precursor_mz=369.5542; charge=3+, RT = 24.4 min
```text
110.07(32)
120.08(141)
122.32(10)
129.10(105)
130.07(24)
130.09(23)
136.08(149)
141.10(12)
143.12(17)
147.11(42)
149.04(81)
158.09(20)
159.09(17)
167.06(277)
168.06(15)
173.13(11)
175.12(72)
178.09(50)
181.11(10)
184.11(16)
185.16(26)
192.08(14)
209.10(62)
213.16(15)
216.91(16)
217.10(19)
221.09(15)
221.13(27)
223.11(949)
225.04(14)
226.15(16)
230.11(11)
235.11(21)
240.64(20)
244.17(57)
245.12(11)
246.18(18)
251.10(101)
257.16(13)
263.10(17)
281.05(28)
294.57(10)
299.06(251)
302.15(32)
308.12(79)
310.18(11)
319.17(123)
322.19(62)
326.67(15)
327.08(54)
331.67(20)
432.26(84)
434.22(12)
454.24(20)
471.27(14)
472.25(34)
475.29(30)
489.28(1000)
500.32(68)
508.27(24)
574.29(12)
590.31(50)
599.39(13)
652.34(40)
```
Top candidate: AHLWVGAKPK - high, 90%
PTMs: none
Elemental formula: C53H83N15O11
Monoisotopic mass: 1105.6396 Da
Precursor mass error: +1.0 ppm
Intensity explained: 11%
Bonds covered: 6 of 9
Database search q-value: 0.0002
Source protein: Zn2-binding protein Melusin/RAR1, contains CHORD domain (A0A0F7SLB0)
Protein positions: 222-231
Taxon: Phaffia rhodozyma
Residues the ladder does not order: A1-H2, G6-K8
Matched peaks: 147.11: y1, 244.17: y2, 500.32: y5, 599.39: y6, 209.10: b2, 322.19: b3, 508.27: b4, 129.10: y1-H2O, 130.09: y1-NH3, 226.15: y2-H2O, 181.11: a2, 110.07: imm(H), 159.09: imm(W)
Probably mixed in: SYGLGSR, charge 2, m/z 370.19; its peaks: 175.12: y1, 251.10: b2, 308.12: b3, 319.17: y3, 432.26: y4, 489.28: y5, 652.34: y6

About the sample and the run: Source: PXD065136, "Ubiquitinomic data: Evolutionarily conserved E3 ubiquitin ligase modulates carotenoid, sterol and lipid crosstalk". The sample analysed here came from Phaffia rhodozyma. Sample conditions: strain: CBS 6938; genotype: wild type; material: cells; time: 12 h culture; extract: K-ε-GG ubiquitin remnant peptide enrichment. The peptides come from proteins digested with trypsin. Spectra were acquired by HCD fragmentation; the instrument was Q Exactive HF-X.